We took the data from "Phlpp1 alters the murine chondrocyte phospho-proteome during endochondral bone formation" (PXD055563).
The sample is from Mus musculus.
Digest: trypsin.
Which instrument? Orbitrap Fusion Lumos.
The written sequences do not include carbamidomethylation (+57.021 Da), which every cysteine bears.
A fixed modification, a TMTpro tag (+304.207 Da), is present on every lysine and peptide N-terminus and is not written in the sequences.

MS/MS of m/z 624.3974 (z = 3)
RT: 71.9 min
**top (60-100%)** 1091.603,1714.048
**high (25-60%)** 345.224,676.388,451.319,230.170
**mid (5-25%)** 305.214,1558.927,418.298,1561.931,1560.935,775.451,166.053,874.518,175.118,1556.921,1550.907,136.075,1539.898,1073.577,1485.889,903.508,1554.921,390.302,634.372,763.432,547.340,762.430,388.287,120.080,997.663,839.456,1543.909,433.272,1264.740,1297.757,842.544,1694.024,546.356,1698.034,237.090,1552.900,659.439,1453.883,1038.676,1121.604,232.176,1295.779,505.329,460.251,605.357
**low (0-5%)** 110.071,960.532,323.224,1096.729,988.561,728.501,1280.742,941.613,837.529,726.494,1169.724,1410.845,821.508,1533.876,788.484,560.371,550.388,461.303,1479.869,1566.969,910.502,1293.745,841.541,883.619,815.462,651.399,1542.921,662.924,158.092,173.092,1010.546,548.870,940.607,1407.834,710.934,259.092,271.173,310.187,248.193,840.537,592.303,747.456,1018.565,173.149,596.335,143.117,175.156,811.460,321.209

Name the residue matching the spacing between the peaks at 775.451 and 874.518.
A gap of 99.067 fits valine (V), residue mass 99.068.

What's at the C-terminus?
Lysine, i.e. K.

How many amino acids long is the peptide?
8 residues.

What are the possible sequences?
LEEVVNKK
Match confidence: secure

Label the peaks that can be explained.
305.214  cleaved tag
390.302  a1
418.298  b1
451.319  y1
547.340  b2
548.870  y4 2+
662.924  y6 2+
676.388  b3
710.934  b7 2+
747.456  a4
775.451  b4
874.518  b5
883.619  y2
988.561  b6
997.663  y3
1096.729  y4
1453.883  y7